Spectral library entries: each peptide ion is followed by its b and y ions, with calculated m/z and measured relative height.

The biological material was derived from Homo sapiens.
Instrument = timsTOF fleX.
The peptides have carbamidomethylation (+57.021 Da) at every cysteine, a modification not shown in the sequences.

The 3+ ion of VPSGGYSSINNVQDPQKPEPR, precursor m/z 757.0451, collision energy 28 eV
398.203[537] = b5
426.240[1000] = y7^2
654.339[821] = y11^2
767.902[653] = y13^2
851.473[421] = y7
854.934[800] = y15^2
966.500[769] = y8
999.482[558] = b19^2
1037.003[232] = y19^2
1094.559[600] = y9

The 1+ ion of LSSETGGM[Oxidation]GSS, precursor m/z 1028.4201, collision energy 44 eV
518.246[675] = b5
612.229[1000] = y7
632.289[663] = b7
741.272[470] = y8
779.324[723] = b8
836.345[590] = b9
923.378[603] = b10

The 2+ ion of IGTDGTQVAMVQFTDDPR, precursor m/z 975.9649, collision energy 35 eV
272.172[545] = y2
772.384[102] = b8
843.421[125] = b9
974.461[1000] = b10
977.469[943] = y8
1179.546[420] = y10
1679.758[330] = b16

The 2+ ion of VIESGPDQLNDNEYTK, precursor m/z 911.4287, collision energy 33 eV
342.202[298] = b3
411.224[893] = y3
429.234[940] = b4
540.266[833] = y4
698.336[619] = b7
769.336[1000] = y6
826.394[583] = b8
939.478[690] = b9
1336.602[262] = y11

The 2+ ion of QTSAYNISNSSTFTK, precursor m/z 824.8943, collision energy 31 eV
388.183[1000] = b4
551.246[548] = b5
665.289[226] = b6
778.373[290] = b7
784.384[645] = y7
871.416[452] = y8
984.500[527] = y9
1098.543[462] = y10
1419.675[527] = y13

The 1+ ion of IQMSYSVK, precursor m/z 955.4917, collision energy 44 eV
333.213[642] = y3
373.190[1000] = b3
496.277[629] = y4
583.309[556] = y5
623.286[864] = b5
710.318[235] = b6
714.349[889] = y6
809.386[654] = b7
842.408[580] = y7

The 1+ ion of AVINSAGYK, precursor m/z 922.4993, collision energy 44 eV
367.198[581] = y3
398.240[603] = b4
438.235[1000] = y4
525.267[904] = y5
613.330[397] = b7
639.310[471] = y6
752.394[382] = y7
776.394[213] = b8
851.462[471] = y8